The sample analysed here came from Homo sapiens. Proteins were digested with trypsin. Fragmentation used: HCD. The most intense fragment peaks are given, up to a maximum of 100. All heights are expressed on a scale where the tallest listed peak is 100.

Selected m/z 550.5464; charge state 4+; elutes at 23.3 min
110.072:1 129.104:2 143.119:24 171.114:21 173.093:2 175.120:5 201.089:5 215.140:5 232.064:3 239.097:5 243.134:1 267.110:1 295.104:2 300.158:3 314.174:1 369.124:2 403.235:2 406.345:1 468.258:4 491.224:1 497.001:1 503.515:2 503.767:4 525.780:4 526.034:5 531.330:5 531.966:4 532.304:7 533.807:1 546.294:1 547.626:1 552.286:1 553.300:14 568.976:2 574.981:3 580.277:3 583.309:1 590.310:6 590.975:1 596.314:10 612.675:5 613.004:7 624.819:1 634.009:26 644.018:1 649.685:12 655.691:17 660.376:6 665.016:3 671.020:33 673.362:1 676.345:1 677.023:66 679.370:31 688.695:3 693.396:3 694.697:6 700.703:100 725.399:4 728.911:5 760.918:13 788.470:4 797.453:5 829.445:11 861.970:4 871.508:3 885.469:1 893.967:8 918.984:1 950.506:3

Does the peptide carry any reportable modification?
Yes. To report: oxidation on M12.

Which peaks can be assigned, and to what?
y1 +R 175.120; y3 +VE 403.235; y4 +K 531.330; y5 +E 660.376; y6 +K 788.470; y7^2 +M[Oxidation] 468.258; y8^2 +K 532.304; y11^2 +EKE 725.399; y12^2 +A 760.918; y13^2 +H 829.445; y13^3 553.300; y14^2 +E 893.967; y14^3 596.314; y15^2 +I 950.506; y15^3 634.009; y16^3 +E 677.023; y17^3 +A 700.703; y17^4 525.780; b2 +VA 171.114; b3 +E 300.158; y7-CH4SO 871.508; y11-CH4SO^2 693.396; y12-CH4SO^2 728.911; y14-CH4SO^2 861.970; a2 143.119; precursor-NH3^4 546.294; AE-CO internal 173.093; AE internal 201.089; EI-CO internal 215.140; EI internal 243.134; EH internal 267.110; AEI internal 314.174; Imm-H 110.072; y17^4+i 526.034

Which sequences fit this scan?
VAEIEHAEKEKM[Oxidation]KEKVER
ID confidence: high